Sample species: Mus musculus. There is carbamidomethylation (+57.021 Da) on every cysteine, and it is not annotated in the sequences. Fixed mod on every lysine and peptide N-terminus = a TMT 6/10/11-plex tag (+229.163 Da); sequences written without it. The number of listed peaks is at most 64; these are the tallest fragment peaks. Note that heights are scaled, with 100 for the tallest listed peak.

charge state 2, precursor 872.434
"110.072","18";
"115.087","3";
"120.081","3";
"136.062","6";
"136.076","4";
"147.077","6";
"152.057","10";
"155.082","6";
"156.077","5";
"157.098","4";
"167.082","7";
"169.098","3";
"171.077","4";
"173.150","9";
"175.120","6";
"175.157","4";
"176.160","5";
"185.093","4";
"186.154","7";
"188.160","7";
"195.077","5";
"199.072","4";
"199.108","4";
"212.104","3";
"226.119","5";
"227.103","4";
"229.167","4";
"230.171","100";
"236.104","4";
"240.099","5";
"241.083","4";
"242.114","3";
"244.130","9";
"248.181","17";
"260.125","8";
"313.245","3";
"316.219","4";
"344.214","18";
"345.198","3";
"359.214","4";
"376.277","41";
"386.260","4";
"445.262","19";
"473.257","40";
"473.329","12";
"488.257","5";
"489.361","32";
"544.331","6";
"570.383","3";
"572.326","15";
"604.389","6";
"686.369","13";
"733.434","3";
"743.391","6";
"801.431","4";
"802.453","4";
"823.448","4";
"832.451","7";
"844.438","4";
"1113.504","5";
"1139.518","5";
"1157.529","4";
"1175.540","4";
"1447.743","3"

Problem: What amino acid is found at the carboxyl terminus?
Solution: Lysine, written K.

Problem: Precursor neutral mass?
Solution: The neutral mass is 1742.853 Da, from (m/z − 1.00728) × 2.

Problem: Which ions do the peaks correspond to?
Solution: 376.277 (y1); 489.361 (y2); 604.389 (y3); 733.434 (y4); 344.214 (b1); 473.257 (b2); 572.326 (b3); 686.369 (b4); 743.391 (b5); 844.438 (b6); 802.453 (y5-H3PO4); 1157.529 (b9-H3PO4); 316.219 (a1); 445.262 (a2); 544.331 (a3); 823.448 (parent-H3PO4^2); 230.171 (cleaved tag)

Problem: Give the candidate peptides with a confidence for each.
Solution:
* NEVNGTS(ph)EDIK	95%

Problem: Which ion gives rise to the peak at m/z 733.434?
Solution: m/z 733.434 is due to y4, that is, the last 4 residues (EDIK), charge 1+.

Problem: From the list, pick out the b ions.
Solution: b1, b2, b3, b4, b5 and b6.